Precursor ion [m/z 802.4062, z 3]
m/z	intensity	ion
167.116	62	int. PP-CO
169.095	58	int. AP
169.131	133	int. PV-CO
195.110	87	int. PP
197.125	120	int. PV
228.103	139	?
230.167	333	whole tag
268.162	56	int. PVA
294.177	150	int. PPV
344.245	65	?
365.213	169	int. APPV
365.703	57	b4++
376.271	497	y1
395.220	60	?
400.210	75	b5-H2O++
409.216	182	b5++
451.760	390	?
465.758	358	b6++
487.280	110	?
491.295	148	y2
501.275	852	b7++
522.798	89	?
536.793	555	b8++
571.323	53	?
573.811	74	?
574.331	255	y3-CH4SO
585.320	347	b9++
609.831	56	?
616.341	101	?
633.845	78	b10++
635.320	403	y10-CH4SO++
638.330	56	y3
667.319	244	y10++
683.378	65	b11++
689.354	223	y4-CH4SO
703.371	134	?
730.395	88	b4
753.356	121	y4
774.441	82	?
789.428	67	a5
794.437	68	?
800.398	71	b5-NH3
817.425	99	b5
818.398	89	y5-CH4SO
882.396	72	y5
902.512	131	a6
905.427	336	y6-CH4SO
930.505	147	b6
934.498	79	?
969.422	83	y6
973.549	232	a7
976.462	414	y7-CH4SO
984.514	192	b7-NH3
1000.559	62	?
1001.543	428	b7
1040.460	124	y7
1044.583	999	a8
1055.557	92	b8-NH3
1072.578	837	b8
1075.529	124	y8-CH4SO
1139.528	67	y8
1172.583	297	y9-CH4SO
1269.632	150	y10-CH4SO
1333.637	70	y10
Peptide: (+229.16)-RQSESIAAPPVASEDM(+15.99)DK(+229.16)
Match confidence: confident, 99%
Other contenders: n/a
Precursor mass error: -14.2 ppm
Bond coverage: 14 of 17
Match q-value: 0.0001
Protein match: DmX-like protein 2 (Dmxl2, Q8BPN8)
Protein's organism: Mus musculus

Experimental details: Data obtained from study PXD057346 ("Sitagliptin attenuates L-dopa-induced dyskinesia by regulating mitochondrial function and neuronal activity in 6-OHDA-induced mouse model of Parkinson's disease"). The sample was sourced from Mus musculus. Conditions of this sample: run type: fraction series; material: striatum; mixed conditions: vehicle + L-dopa and sitagliptin + L-dopa; fraction: fraction 01. Proteins were cut into peptides with trypsin. Measured on Orbitrap Exploris 240 (HCD).